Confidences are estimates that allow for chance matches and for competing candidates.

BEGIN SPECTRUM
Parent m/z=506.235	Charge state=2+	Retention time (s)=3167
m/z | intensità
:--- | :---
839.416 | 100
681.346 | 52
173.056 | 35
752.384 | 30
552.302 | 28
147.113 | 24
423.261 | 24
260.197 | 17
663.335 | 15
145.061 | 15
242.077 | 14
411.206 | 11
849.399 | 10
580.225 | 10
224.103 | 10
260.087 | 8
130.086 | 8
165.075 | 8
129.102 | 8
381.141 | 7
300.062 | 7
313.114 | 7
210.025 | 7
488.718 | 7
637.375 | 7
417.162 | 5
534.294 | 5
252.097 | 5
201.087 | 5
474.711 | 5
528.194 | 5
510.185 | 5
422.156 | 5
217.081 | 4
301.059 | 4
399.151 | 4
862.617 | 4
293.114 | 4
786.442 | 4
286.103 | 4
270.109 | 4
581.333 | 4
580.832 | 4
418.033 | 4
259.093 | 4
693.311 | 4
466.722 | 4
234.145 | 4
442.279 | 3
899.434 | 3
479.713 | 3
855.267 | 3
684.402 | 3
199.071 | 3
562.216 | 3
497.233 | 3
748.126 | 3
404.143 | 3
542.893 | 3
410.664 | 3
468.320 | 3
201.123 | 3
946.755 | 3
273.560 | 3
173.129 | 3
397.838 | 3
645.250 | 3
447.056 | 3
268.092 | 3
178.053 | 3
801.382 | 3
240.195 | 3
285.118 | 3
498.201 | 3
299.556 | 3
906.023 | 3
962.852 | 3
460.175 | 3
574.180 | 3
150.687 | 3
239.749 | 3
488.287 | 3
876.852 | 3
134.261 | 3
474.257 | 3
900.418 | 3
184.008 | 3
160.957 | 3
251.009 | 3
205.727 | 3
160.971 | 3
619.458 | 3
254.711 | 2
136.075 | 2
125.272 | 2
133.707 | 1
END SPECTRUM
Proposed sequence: [Carbamyl]-ESAEEYLK
Reliability: probable, 90%
PTMs: carbamylation on the N-terminus; Chemical formula: C43H66N10O18; Intensity explained: 61%; Bonds covered: 7 of 7; Protein: Conserved domain protein (cbdbA1024, A0A916KMN4); Residues: 11-18; Precursor neutral mass: 1010.455 Da; Order not shown by the fragments: none
Interpreted peaks:
839.416  y7
681.346  y5
173.056  b1
752.384  y6
552.302  y4
147.113  y1
423.261  y3
260.197  y2
663.335  y5-18
145.061  a1
242.077  b2-18
411.206  y7-18(2+)
260.087  b2
130.086  y1-17
129.102  y1-18
313.114  b3-18
417.162  int. SAEE
534.294  y4-18
201.087  int. AE
422.156  int. EEY
293.114  int. EY
259.093  int. EE
497.233  prec-18(2+)
404.143  int. EEY-18
136.075  imm(Y)

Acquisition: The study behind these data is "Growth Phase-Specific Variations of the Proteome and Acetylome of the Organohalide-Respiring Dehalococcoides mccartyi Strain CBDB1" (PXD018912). Species of origin: Dehalococcoides mccartyi CBDB1. Recorded for this sample: strain: CBDB1; material: cells; medium: carbonate-buffered synthetic medium with acetate, hydrogen and 1,2,3-trichlorobenzene. Digestion was done with trypsin.